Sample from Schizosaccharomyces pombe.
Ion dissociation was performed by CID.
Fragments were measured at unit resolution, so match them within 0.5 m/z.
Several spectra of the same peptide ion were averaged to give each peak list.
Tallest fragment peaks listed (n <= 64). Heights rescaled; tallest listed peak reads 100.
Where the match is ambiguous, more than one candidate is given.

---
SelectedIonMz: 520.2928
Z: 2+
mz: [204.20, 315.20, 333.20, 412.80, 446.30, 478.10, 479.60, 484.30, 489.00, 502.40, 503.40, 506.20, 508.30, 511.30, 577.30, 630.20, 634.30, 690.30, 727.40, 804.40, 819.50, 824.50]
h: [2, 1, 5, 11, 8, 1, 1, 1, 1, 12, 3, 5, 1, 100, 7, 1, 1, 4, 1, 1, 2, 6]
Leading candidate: QSPPLALEGK
How sure: 99%
Elemental formula: C46H78N12O15; Calculated monoisotopic mass: 1038.5710 Da; Cleavages seen: 4 of 9; Protein match: Phosphoacetylglucosamine mutase 1 (SPAC13C5.05c, Q09687); Protein's organism: Schizosaccharomyces pombe; Order taken from the database: Q1-S2, P3-A6, G9-K10
Identified fragments: 204.20 (y2), 333.20 (y3), 412.80 (y8++), 446.30 (y4), 506.20 (b5-NH3), 511.30 (p-H2O++), 577.30 (b6-NH3), 690.30 (b7-NH3), 819.50 (b8-NH3), 824.50 (y8)